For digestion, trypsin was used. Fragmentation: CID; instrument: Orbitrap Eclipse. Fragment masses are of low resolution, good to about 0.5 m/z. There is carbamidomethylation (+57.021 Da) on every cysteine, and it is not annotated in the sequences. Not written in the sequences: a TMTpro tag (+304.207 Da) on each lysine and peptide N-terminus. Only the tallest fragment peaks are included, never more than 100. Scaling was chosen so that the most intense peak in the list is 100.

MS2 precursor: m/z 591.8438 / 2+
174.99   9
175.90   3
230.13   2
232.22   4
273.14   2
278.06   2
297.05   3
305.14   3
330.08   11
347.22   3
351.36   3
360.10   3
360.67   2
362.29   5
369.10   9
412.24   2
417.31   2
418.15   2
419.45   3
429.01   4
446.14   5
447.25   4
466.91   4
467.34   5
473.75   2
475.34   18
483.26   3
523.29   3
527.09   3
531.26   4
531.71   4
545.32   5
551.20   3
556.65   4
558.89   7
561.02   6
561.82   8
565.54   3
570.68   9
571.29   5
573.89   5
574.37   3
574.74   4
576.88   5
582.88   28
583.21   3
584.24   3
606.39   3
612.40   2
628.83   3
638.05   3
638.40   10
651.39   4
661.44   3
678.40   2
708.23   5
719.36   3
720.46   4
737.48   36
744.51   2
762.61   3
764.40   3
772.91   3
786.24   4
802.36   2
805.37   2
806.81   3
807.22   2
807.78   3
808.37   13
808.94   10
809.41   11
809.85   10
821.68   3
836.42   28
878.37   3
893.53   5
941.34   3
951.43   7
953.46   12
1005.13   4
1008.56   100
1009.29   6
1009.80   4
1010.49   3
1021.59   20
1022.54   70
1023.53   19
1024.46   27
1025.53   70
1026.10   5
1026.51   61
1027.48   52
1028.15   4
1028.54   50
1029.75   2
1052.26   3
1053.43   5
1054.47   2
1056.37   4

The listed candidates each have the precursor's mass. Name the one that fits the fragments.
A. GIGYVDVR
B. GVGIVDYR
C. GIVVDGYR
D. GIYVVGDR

D, sequence GIYVVGDR.

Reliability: very high
Labelled peaks: b7 at 1008.56; b4 at 737.48; b5 at 836.42; precursor-H2O 2+ at 582.88; b2 at 475.34; y3-NH3 at 330.08; b3 at 638.40; y1 at 174.99; b1 at 362.29; y4 at 446.14; b6 at 893.53; y5 at 545.32; y3 at 347.22; b4-H2O at 719.36